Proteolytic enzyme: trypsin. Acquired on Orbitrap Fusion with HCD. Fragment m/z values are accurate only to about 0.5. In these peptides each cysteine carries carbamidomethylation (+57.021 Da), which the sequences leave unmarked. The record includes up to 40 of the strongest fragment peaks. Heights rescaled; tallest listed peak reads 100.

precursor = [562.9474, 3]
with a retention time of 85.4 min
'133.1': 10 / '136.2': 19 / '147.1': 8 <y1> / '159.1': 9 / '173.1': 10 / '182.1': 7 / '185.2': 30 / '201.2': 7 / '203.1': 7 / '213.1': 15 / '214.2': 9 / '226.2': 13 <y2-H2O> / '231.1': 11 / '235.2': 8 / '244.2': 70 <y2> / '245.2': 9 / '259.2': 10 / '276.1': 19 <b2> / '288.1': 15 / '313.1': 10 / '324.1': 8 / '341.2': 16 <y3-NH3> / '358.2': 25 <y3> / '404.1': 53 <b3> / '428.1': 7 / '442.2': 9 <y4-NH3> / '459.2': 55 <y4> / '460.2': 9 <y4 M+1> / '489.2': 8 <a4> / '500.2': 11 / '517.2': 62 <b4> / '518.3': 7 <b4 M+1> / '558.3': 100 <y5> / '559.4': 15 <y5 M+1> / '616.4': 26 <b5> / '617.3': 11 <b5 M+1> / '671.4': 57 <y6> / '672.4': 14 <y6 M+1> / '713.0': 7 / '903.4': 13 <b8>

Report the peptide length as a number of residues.
It has 15 residues.

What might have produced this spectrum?
DCQIVGDDLLVTNPK [99%]

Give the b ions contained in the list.
b2, b3, b4, b5 and b8.

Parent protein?
phosphopyruvate hydratase (AB1Y20_011702, A0AB34IJ96), residues 324 to 338.

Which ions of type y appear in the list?
y1, y2, y3, y4, y5 and y6.